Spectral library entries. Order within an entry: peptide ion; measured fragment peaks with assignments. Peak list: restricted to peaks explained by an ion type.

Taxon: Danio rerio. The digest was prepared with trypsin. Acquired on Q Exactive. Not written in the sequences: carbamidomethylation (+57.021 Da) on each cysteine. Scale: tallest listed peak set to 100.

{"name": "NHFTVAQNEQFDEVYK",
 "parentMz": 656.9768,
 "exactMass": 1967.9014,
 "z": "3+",
 "ms2": [[1171.531, 33, "y9+"], [928.441, 34, "y7+"], [911.415, 46, "y7-NH3+"], [800.381, 92, "y6+"], [798.391, 28, "b7+"], [670.322, 79, "b6+"], [653.308, 60, "y5+"], [599.293, 64, "b5+"], [581.280, 98, "b5-H2O+"], [538.285, 34, "y4+"], [500.224, 55, "b4+"], [482.213, 34, "b4-H2O+"], [399.176, 55, "b3+"], [392.145, 25, "internal-FDE"], [344.145, 22, "internal-DEV"], [310.175, 66, "y2+"], [252.109, 78, "b2+"], [249.123, 24, "internal-FT"], [245.076, 31, "internal-DE"], [244.093, 25, "internal-NE"], [235.083, 34, "b2-NH3+"], [231.113, 24, "internal-FT-H2O"], [229.117, 23, "internal-EV"], [226.081, 31, "internal-NE-H2O"], [201.123, 31, "internal-TV"], [171.113, 29, "internal-VA"], [147.112, 100, "y1+"], [143.118, 26, "internal-VA-CO"], [136.075, 88, "imm(Y)"]]}
Est. probability: 0.99

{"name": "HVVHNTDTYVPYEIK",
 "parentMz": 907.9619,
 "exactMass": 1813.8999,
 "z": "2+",
 "ms2": [[1578.795, 25, "y13+"], [1479.702, 13, "y12+"], [1342.658, 16, "y11+"], [1228.625, 13, "y10+"], [1166.554, 70, "b10+"], [1067.493, 29, "b9+"], [1049.483, 14, "b9-H2O+"], [899.453, 15, "parent-NH3++"], [649.356, 100, "y5+"], [587.306, 14, "b5+"], [534.248, 14, "b9++"], [461.241, 42, "internal-TYVP"], [390.166, 61, "internal-PYE"], [371.227, 19, "y3-H2O+"], [336.202, 22, "b3+"], [318.192, 35, "b3-H2O+"], [260.196, 38, "y2+"], [237.134, 61, "b2+"], [209.139, 63, "a2+"], [147.112, 62, "y1+"], [136.075, 33, "imm(Y)"], [130.086, 25, "y1-NH3+"], [129.102, 51, "y1-H2O+"]]}
Est. probability: 0.99

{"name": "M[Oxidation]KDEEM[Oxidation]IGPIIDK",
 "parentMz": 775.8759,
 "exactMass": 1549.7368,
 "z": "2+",
 "ms2": [[1275.614, 24, "y11+"], [1211.617, 22, "y11-CH4SO+"], [845.371, 15, "b7-CH4SO+"], [743.873, 70, "parent-CH4SO++"], [642.388, 41, "y6+"], [585.360, 26, "y5+"], [375.222, 33, "y3+"], [276.135, 17, "b2+"], [262.139, 53, "y2+"], [244.129, 14, "y2-H2O+"], [212.138, 32, "b2-CH4SO+"], [147.112, 69, "y1+"], [130.086, 31, "y1-NH3+"], [129.102, 100, "y1-H2O+"]]}
Est. probability: 0.99

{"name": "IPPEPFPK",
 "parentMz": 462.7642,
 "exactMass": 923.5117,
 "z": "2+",
 "ms2": [[714.380, 17, "y6+"], [568.273, 5, "internal-PPEPF"], [488.286, 16, "y4+"], [471.221, 6, "internal-PEPF"], [406.220, 31, "y7++"], [357.693, 6, "y6++"], [324.154, 4, "internal-PPE"], [244.165, 17, "y2+"], [227.102, 6, "internal-PE"], [226.154, 4, "y2-H2O+"], [211.143, 8, "b2+"], [183.149, 17, "a2+"], [147.112, 13, "y1+"], [130.086, 6, "y1-NH3+"], [129.102, 24, "y1-H2O+"], [120.081, 16, "imm(F)"], [102.055, 9, "imm(E)"], [86.097, 100, "imm(L/I)"], [84.081, 13, "imm(K-NH3)"], [84.045, 9, "imm(E-H2O)"], [70.066, 85, "imm(P)"]]}
Est. probability: 0.98

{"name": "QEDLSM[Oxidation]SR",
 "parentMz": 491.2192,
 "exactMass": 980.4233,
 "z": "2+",
 "ms2": [[724.324, 13, "y6+"], [660.329, 19, "y6-CH4SO+"], [609.306, 8, "y5+"], [545.306, 11, "y5-CH4SO+"], [496.218, 40, "y4+"], [482.210, 28, "parent-H2O++"], [432.219, 36, "y4-CH4SO+"], [409.183, 13, "y3+"], [356.107, 8, "b3-NH3+"], [355.123, 8, "b3-H2O+"], [262.151, 12, "y2+"], [241.081, 15, "b2-NH3+"], [240.098, 7, "b2-H2O+"], [230.113, 8, "a2+"], [175.119, 35, "y1+"], [158.092, 10, "y1-NH3+"], [112.087, 7, "imm(R-NH3)"], [102.055, 7, "imm(E)"], [101.071, 15, "a1+"], [86.097, 100, "imm(L/I)"], [84.045, 23, "imm(E-H2O)"]]}
Est. probability: 0.99